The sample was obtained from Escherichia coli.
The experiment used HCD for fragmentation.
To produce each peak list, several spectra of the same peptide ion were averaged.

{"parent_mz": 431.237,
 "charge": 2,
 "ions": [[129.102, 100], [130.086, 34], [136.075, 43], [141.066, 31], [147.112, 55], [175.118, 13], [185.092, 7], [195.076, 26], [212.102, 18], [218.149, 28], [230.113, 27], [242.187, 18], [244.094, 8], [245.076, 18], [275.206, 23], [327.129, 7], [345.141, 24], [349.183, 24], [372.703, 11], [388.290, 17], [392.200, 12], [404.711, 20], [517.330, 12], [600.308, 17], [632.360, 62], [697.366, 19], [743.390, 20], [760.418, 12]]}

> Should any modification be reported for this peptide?
Nope.

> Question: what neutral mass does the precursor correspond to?
That works out to 860.459 Da: (m/z − 1.00728) × 2.

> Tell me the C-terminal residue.
K, that is, lysine.

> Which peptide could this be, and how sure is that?
1. TQDELKK [firm]

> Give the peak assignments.
y1: 147.11
y2: 275.21
y3: 388.29
y4: 517.33
y5: 632.36
y6: 760.42
b2: 230.11
b3: 345.14
y1-H2O: 129.10
y1-NH3: 130.09
y6-NH3: 743.39
b2-H2O: 212.10
b3-H2O: 327.13
internal-LK: 242.19
internal-QD: 244.09
internal-DE: 245.08

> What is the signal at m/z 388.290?
The peak at m/z 388.290 is y3: the last 3 residues (LKK), charge 1+.

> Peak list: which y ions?
y1, y2, y3, y4, y5 and y6.